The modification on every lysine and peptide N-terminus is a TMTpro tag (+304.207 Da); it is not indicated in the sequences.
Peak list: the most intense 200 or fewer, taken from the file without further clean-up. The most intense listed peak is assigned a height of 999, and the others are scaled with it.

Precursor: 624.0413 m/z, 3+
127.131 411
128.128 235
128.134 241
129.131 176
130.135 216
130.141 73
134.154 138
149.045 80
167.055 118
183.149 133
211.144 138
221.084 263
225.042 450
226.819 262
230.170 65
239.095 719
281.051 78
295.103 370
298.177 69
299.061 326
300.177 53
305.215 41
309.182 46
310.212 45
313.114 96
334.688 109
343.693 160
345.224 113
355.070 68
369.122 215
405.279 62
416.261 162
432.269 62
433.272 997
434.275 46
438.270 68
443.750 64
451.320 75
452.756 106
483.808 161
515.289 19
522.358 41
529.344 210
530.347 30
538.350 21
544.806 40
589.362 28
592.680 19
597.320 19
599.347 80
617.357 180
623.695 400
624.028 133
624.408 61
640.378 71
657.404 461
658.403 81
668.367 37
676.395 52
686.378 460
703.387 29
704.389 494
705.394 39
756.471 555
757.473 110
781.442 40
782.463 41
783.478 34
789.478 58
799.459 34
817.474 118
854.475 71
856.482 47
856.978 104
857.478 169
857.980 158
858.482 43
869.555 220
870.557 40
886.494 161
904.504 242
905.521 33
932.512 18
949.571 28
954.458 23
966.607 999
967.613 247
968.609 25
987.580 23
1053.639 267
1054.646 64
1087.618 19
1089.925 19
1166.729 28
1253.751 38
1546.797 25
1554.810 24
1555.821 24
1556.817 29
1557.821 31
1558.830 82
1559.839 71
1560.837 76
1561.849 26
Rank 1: QPSSLSPLVQLAGIR, probability 0.99
Mods: only the fixed ones | Calculated mass: 1869.1008 Da | Cleavages seen: 11 of 14 | Measured neutral mass: 1869.102 Da | Order not fixed by the main ion series: P2-S3, G13-R15
What each peak is: 345.224 is y3; 416.261 is y4; 529.344 is y5; 657.404 is y6; 756.471 is y7; 869.555 is y8; 966.607 is y9; 483.808 is y9++; 1053.639 is y10; 1166.729 is y11; 1253.751 is y12; 433.272 is b1; 617.357 is b3; 704.389 is b4; 817.474 is b5; 904.504 is b6; 640.378 is y6-NH3; 599.347 is b3-H2O; 686.378 is b4-H2O; 799.459 is b5-H2O; 886.494 is b6-H2O; 405.279 is a1; 589.362 is a3; 676.395 is a4; 789.478 is a5; 183.149 is PL-CO internal; 211.144 is PL internal; 298.177 is LSP internal; 310.212 is PLV internal; 438.270 is PLVQ internal; 305.215 is cleaved tag; 127.131 is reporter; 128.128 is reporter; 128.134 is reporter; 129.131 is reporter; 130.135 is reporter; 130.141 is reporter; 134.154 is reporter; 434.275 is b1 iso1; 530.347 is y5 iso1; 658.403 is y6 iso1; 705.394 is b4 iso1; 757.473 is y7 iso1; 870.557 is y8 iso1; 967.613 is y9 iso1; 968.609 is y9 iso2; 1054.646 is y10 iso1

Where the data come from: Proteolysis was carried out with trypsin. These spectra were measured on Orbitrap Fusion Lumos.